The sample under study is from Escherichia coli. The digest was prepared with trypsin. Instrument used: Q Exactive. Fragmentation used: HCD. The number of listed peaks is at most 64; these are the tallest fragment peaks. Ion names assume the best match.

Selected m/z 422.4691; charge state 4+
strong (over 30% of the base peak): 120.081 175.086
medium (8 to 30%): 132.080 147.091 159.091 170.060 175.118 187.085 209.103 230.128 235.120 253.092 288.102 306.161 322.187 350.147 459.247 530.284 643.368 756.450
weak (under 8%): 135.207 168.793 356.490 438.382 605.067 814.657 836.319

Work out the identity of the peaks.
* 175.118 = y1
* 322.187 = y2
* 459.247 = y3
* 230.128 = y3++
* 530.284 = y4
* 643.368 = y5
* 756.450 = y6
* 306.161 = a2
* 209.103 = int AH
* 235.120 = int PH
* 253.092 = int HD
* 350.147 = int PHD
* 120.081 = imm(F)
* 159.091 = imm(W)

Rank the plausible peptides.
FWPHDFTLLAHFR, 99%

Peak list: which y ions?
y1, y2, y3, y4, y5 and y6.

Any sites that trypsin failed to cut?
Count: 0.